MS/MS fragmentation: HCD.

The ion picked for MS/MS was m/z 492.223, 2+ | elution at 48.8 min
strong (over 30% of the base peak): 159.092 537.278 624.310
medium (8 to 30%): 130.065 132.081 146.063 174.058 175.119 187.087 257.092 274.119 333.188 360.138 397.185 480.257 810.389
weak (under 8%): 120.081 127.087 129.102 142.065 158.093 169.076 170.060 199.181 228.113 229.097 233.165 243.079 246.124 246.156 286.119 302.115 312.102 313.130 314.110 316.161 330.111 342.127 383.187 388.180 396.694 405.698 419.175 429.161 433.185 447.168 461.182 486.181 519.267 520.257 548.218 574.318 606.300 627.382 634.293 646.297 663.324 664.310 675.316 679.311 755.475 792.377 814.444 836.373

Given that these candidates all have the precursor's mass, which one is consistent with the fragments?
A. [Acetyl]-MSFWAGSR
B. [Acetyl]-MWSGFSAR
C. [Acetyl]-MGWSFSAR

Option B. A count of matched b and y ions gives 4 for A, 11 for B and 7 for C.

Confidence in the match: 99%
Peak labels:
m/z 120.081: imm. F
m/z 146.063: a1
m/z 158.093: y1-NH3
m/z 159.092: imm. W
m/z 174.058: b1
m/z 175.119: y1
m/z 246.124: int. WS-CO
m/z 246.156: y2
m/z 274.119: int. WS
m/z 316.161: y3-NH3
m/z 333.188: y3
m/z 342.127: b2-H2O
m/z 360.138: b2
m/z 396.694: y7-H2O^2+
m/z 397.185: y7-NH3^2+
m/z 405.698: y7^2+
m/z 419.175: a3
m/z 429.161: b3-H2O
m/z 447.168: b3
m/z 480.257: y4
m/z 486.181: b4-H2O
m/z 519.267: y5-H2O
m/z 520.257: y5-NH3
m/z 537.278: y5
m/z 606.300: y6-H2O
m/z 624.310: y6
m/z 792.377: y7-H2O
m/z 810.389: y7